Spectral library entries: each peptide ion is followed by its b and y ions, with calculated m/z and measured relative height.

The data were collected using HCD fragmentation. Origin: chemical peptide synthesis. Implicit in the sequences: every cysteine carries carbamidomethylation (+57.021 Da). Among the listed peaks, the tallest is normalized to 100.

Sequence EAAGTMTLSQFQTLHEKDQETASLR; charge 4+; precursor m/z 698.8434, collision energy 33
175.119, 13 <y1> | 201.087, 44 <b2> | 272.124, 4 <b3> | 288.203, 3 <y2>
329.146, 3 <b4> | 375.235, 9 <y3> | 430.193, 3 <b5> | 438.553, 3 <y11^3>
446.272, 15 <y4> | 476.248, 3 <y12^3> | 509.930, 1 <y13^3> | 524.275, 8 <y9^2>
547.320, 25 <y5> | 552.616, 2 <y14^3> | 588.796, 9 <y10^2> | 601.639, 7 <y15^3>
644.325, 8 <y16^3> | 657.326, 44 <y11^2> | 673.336, 33 <y17^3> | 676.362, 16 <y6>
706.337, 2 <b19^3> | 711.031, 18 <y18^3> | 713.868, 16 <y12^2> | 744.713, 14 <y19^3>
764.392, 36 <y13^2> | 788.393, 10 <y20^3> | 804.421, 23 <y7> | 822.076, 2 <y21^3>
828.421, 27 <y14^2> | 901.955, 68 <y15^2> | 919.448, 19 <y8> | 965.984, 18 <y16^2>
1009.500, 100 <y17^2> | 1047.543, 15 <y9> | 1066.043, 33 <y18^2> | 1116.566, 28 <y19^2>
1176.585, 12 <y10> | 1182.087, 5 <y20^2> | 1313.644, 15 <y11> | 1426.729, 3 <y12>
1527.776, 2 <y13>

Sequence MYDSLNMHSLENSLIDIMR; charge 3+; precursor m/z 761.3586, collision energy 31
175.119, 41 <y1> | 295.111, 44 <b2> | 306.159, 15 <y2> | 410.138, 27 <b3>
419.243, 64 <y3> | 497.170, 8 <b4> | 534.270, 71 <y4> | 610.254, 7 <b5>
647.354, 90 <y5> | 714.369, 43 <y12^2> | 724.297, 10 <b6> | 760.439, 35 <y6>
779.889, 11 <y13^2> | 836.911, 27 <y14^2> | 847.471, 32 <y7> | 893.453, 20 <y15^2>
936.969, 54 <y16^2> | 961.514, 45 <y8> | 994.482, 100 <y17^2> | 1076.014, 59 <y18^2>
1090.556, 52 <y9> | 1203.640, 28 <y10> | 1290.672, 84 <y11> | 1321.555, 10 <b11>
1427.731, 34 <y12> | 1672.815, 7 <y14>

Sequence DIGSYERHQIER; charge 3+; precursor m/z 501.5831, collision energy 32
175.119, 12 <y1> | 229.118, 3 <b2> | 286.140, 1 <b3> | 304.162, 2 <y2>
417.246, 2 <y3> | 419.736, 3 <y6^2> | 484.257, 2 <y7^2> | 545.304, 2 <y4>
565.789, 5 <y8^2> | 609.305, 7 <y9^2> | 637.815, 100 <y10^2> | 682.363, 4 <y5>
694.357, 1 <y11^2>

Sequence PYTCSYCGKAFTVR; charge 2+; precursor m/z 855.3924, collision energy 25
175.119, 22 <y1> | 261.123, 29 <b2> | 362.171, 14 <b3> | 375.235, 10 <y3>
522.303, 16 <y4> | 593.341, 19 <y5> | 674.810, 26 <y11^2> | 725.334, 100 <y12^2>
778.457, 25 <y7> | 806.866, 41 <y13^2> | 938.488, 42 <y8> | 1101.551, 26 <y9>
1117.444, 21 <b9> | 1188.583, 25 <y10> | 1348.614, 25 <y11> | 1449.661, 41 <y12>
1535.666, 11 <b13>

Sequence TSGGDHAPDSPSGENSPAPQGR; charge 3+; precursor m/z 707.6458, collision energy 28
175.119, 2 <y1> | 189.087, 4 <b2> | 229.130, 11 <y4^2> | 232.140, 7 <y2>
313.174, 24 <y6^2> | 356.690, 7 <y7^2> | 360.199, 2 <y3> | 413.712, 2 <y8^2>
418.157, 1 <b5> | 457.252, 31 <y4> | 463.186, 2 <b10^2> | 506.744, 1 <y10^2>
511.712, 3 <b11^2> | 528.289, 7 <y5> | 555.216, 8 <b6> | 555.228, 8 <b12^2>
583.739, 4 <b13^2> | 598.786, 14 <y12^2> | 625.342, 100 <y6> | 626.253, 14 <b7>
642.302, 2 <y13^2> | 648.260, 14 <b14^2> | 705.282, 11 <b15^2> | 712.374, 22 <y7>
723.306, 1 <b8> | 748.342, 4 <y15^2> | 748.798, 38 <b16^2> | 797.324, 1 <b17^2>
826.417, 20 <y8> | 832.843, 2 <b18^2> | 838.333, 7 <b9> | 925.365, 21 <b10>
955.459, 3 <y9> | 966.925, 3 <y20^2> | 1012.481, 5 <y10> | 1022.417, 1 <b11>
1099.513, 4 <y11> | 1109.449, 6 <b12> | 1166.471, 4 <b13> | 1196.565, 1 <y12>
1295.513, 8 <b14> | 1409.556, 3 <b15> | 1496.588, 4 <b16> | 1664.678, 1 <b18>

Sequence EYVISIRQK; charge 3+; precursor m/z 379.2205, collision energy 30
147.113, 5 <y1> | 216.140, 1 <y3^2> | 272.682, 3 <y4^2> | 275.171, 2 <y2>
293.113, 1 <b2> | 316.198, 46 <y5^2> | 372.740, 42 <y6^2> | 422.274, 11 <y7^2>
431.272, 11 <y3> | 544.357, 14 <y4> | 631.389, 100 <y5> | 744.473, 15 <y6>

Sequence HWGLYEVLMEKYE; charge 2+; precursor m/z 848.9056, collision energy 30
148.060, 4 <y1> | 311.124, 31 <y2> | 324.146, 100 <b2> | 381.167, 14 <b3>
393.682, 2 <b6^2> | 439.219, 41 <y3> | 443.216, 8 <b7^2> | 494.251, 22 <b4>
499.758, 5 <b8^2> | 568.261, 15 <y4> | 602.284, 2 <y9^2> | 657.314, 13 <b5>
699.302, 11 <y5> | 775.379, 8 <b12^2> | 786.357, 41 <b6> | 812.386, 10 <y6>
885.425, 66 <b7> | 911.454, 4 <y7> | 998.509, 58 <b8> | 1040.497, 3 <y8>
1129.550, 28 <b9> | 1203.560, 4 <y9> | 1258.593, 34 <b10> | 1373.666, 14 <y11>
1386.688, 4 <b11> | 1559.745, 5 <y12>

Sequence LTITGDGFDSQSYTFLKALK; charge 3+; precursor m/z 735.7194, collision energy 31
147.113, 32 <y1> | 215.139, 100 <b2> | 260.197, 21 <y2> | 331.234, 26 <y3>
429.271, 10 <b4> | 459.329, 20 <y4> | 572.413, 7 <y5> | 643.361, 13 <y11^2>
700.875, 10 <y12^2> | 719.481, 10 <y6> | 774.409, 11 <y13^2> | 802.920, 32 <y14^2>
820.529, 19 <y7> | 860.433, 23 <y15^2> | 888.944, 55 <y16^2> | 939.468, 98 <y17^2>
973.481, 9 <b18^2> | 983.592, 9 <y8> | 996.010, 39 <y18^2> | 1046.533, 16 <y19^2>
1070.625, 29 <y9> | 1198.683, 8 <y10> | 1285.715, 17 <y11> | 1400.742, 17 <y12>

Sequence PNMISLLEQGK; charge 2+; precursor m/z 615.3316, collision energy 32
147.113, 4 <y1> | 204.134, 13 <y2> | 212.103, 100 <b2> | 332.193, 21 <y3>
343.143, 67 <b3> | 456.228, 9 <b4> | 461.235, 23 <y4> | 543.260, 3 <b5>
574.320, 26 <y5> | 656.344, 4 <b6> | 687.404, 17 <y6> | 769.428, 2 <b7>
774.436, 91 <y7> | 887.520, 38 <y8> | 898.470, 1 <b8> | 1018.560, 32 <y9>
1132.603, 24 <y10>

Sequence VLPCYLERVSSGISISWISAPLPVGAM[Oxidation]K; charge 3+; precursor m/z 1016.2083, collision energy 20
147.113, 3 <y1> | 213.160, 3 <b2> | 294.148, 4 <y2> | 422.207, 18 <y4>
550.313, 4 <y11^2> | 618.328, 31 <y6> | 643.352, 4 <y12^2> | 681.348, 5 <b12^2>
737.890, 13 <b13^2> | 781.406, 7 <b14^2> | 828.465, 100 <y8> | 837.948, 5 <b15^2>
875.433, 3 <b7> | 881.464, 10 <b16^2> | 899.502, 34 <y9> | 974.503, 13 <b17^2>
986.534, 69 <y10> | 1031.046, 18 <b18^2> | 1031.534, 24 <b8> | 1074.562, 14 <b19^2>
1099.618, 22 <y11> | 1110.080, 5 <b20^2> | 1130.603, 11 <b9> | 1158.606, 4 <b21^2>
1215.149, 4 <b22^2> | 1217.635, 7 <b10> | 1263.675, 5 <b23^2> | 1285.697, 8 <y12>
1304.667, 6 <b11> | 1313.209, 5 <b24^2> | 1372.729, 11 <y13> | 1417.733, 5 <y26^2>
1474.772, 20 <b13> | 1572.845, 3 <y15> | 1674.888, 6 <b15>

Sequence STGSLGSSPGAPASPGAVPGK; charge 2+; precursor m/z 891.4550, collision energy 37
147.113, 10 <y1> | 189.087, 9 <b2> | 204.134, 19 <y2> | 246.108, 4 <b3>
301.187, 100 <y3> | 333.140, 9 <b4> | 400.255, 8 <y4> | 440.748, 1 <y10^2>
471.293, 1 <y5> | 503.246, 2 <b6> | 528.314, 1 <y6> | 553.304, 1 <y13^2>
590.278, 1 <b7> | 625.367, 28 <y7> | 677.310, 1 <b8> | 712.399, 6 <y8>
783.436, 1 <y9> | 831.384, 1 <b10> | 880.489, 20 <y10> | 902.421, 1 <b11>
951.526, 2 <y11> | 1008.547, 3 <y12> | 1105.600, 16 <y13> | 1192.632, 3 <y14>
1279.664, 1 <y15> | 1336.686, 2 <y16>

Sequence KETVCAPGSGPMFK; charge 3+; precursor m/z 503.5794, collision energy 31
147.113, 16 <y1> | 229.634, 1 <b4^2> | 258.145, 11 <b2> | 294.181, 11 <y2>
309.649, 11 <b5^2> | 359.193, 10 <b3> | 410.705, 100 <y8^2> | 425.222, 3 <y3>
446.223, 4 <y9^2> | 458.261, 35 <b4> | 522.274, 10 <y4> | 579.296, 14 <y5>
618.292, 27 <b5> | 666.328, 24 <y6> | 689.329, 38 <b6> | 723.349, 55 <y7>
820.402, 97 <y8> | 843.403, 2 <b8> | 891.439, 6 <y9>

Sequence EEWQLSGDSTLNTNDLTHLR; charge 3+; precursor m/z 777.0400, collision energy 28
175.119, 12 <y1> | 259.092, 21 <b2> | 288.203, 6 <y2> | 425.262, 12 <y3>
445.172, 10 <b3> | 485.259, 3 <y8^2> | 526.310, 11 <y4> | 542.281, 6 <y9^2>
573.230, 12 <b4> | 598.823, 5 <y10^2> | 639.394, 7 <y5> | 649.347, 4 <y11^2>
686.314, 9 <b5> | 692.863, 19 <y12^2> | 750.376, 8 <y13^2> | 754.421, 7 <y6>
778.887, 39 <y14^2> | 822.403, 100 <y15^2> | 868.464, 12 <y7> | 878.945, 80 <y16^2>
942.974, 21 <y17^2> | 969.511, 12 <y8> | 1036.014, 15 <y18^2> | 1083.554, 24 <y9>
1196.638, 7 <y10> | 1384.718, 3 <y12>